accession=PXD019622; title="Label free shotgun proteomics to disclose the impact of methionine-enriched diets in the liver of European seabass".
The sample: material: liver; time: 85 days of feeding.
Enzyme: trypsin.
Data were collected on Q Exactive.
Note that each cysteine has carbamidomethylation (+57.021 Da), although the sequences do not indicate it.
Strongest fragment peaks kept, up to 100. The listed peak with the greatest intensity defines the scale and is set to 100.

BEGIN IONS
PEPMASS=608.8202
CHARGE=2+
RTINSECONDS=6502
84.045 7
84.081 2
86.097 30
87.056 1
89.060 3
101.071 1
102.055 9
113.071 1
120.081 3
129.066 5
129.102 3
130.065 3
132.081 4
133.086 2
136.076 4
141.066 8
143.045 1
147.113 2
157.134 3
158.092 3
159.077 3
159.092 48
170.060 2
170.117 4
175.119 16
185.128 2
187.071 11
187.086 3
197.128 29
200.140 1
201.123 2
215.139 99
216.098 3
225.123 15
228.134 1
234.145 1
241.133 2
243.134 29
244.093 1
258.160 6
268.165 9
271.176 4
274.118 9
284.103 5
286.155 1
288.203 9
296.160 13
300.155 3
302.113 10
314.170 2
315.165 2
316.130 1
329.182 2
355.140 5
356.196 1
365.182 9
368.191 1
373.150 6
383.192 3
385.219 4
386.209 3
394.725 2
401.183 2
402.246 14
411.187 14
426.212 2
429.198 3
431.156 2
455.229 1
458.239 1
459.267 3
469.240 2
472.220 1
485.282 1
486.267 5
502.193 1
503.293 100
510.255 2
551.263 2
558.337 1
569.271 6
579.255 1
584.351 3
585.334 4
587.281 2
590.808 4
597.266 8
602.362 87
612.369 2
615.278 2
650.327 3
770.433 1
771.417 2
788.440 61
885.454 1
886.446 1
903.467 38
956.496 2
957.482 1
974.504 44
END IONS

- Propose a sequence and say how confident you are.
  ELADWVTNLR, very high, 99%

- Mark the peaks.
  84.045  Imm-E-H2O
86.097  Imm-L/I
87.056  Imm-N
102.055  a1
157.134  int. LA-CO
158.092  y1-NH3
159.077  int. AD-CO
159.092  Imm-W
175.119  y1
185.128  int. LA
187.071  int. AD
200.140  int. NL-CO
201.123  int. VT
215.139  a2
216.098  int. TN
225.123  b2-H2O
228.134  int. NL
243.134  b2
258.160  int. WV-CO
271.176  y2-NH3
274.118  int. DW-CO
286.155  int. WV
288.203  y2
296.160  b3-H2O
300.155  int. LAD
302.113  int. DW
314.170  b3
315.165  int. VTN
329.182  int. TNL
373.150  int. ADW
385.219  y3-NH3
386.209  y6-NH3^2+
394.725  y6^2+
401.183  int. DWV
402.246  y3
411.187  b4-H2O
429.198  b4
472.220  int. ADWV
485.282  y4-H2O
486.267  y4-NH3
503.293  y4
584.351  y5-H2O
585.334  y5-NH3
587.281  a5
597.266  b5-H2O
602.362  y5
615.278  b5
770.433  y6-H2O
771.417  y6-NH3
788.440  y6
885.454  y7-H2O
886.446  y7-NH3
903.467  y7
956.496  y8-H2O
957.482  y8-NH3
974.504  y8

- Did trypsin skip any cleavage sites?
  No missed cleavages.

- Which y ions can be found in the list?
  y1, y2, y3, y4, y5, y6, y7 and y8.

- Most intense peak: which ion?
  The ion observed at m/z 503.293 is y4. It represents the last 4 residues (TNLR), charge 1+.